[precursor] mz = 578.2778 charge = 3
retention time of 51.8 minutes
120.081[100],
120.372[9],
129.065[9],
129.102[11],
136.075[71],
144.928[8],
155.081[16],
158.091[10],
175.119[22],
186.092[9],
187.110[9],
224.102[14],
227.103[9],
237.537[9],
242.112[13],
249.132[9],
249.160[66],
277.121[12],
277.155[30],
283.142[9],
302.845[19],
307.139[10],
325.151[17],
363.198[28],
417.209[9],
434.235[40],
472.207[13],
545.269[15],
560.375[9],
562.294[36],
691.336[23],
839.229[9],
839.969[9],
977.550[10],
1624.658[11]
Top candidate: IYFPGSTEFEQASTR
Confidence: 0.90
Other contenders: none
PTMs: none | Formula: C78H113N19O26 | Theoretical neutral mass: 1731.8104 Da | Bonds covered: 6 of 14 | Precursor neutral mass: 1731.812 Da
Ions assigned:
m/z 175.12: y1+
m/z 363.20: y3+
m/z 434.24: y4+
m/z 562.29: y5+
m/z 691.34: y6+
m/z 277.16: b2+
m/z 158.09: y1-NH3+
m/z 417.21: y4-NH3+
m/z 545.27: y5-NH3+
m/z 249.16: a2+
m/z 155.08: int. PG
m/z 224.10: int. PGS-H2O
m/z 242.11: int. PGS
m/z 472.21: int. PGSTE
m/z 120.08: imm F
m/z 136.08: imm Y

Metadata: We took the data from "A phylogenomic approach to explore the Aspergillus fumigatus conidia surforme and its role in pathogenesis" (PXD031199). Digestion: trypsin. The measurements were made on Q Exactive HF.